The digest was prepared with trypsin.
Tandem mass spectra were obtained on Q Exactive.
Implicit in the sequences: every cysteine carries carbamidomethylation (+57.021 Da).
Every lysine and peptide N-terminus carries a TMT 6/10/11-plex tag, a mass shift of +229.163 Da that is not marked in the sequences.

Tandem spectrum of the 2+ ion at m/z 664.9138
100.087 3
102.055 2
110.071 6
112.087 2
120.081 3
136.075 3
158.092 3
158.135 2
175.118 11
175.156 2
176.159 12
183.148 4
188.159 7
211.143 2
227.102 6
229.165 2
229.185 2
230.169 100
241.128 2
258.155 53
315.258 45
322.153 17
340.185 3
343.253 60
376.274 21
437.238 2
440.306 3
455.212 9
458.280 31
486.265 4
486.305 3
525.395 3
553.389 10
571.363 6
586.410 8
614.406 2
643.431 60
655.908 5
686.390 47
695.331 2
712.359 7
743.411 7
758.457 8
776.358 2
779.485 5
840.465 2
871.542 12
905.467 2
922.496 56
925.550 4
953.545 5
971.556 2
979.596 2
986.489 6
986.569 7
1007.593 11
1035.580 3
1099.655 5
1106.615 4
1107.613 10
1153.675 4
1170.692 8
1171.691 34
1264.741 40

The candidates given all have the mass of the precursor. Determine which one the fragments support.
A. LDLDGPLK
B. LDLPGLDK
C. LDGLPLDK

Choice A, LDLDGPLK. In terms of matched b and y ions, the counts are 13 for A, 8 for B and 6 for C.

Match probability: 0.99
Assigned peaks: 230.169 = tag ion, 343.253 = b1, 643.431 = y4, 686.390 = b4, 315.258 = a1, 458.280 = b2, 376.274 = y1, 871.542 = y6, 586.410 = y3, 758.457 = y5, 986.569 = y7, 743.411 = b5, 571.363 = b3, 655.908 = prec-H2O++, 953.545 = b7, 925.550 = a7, 840.465 = b6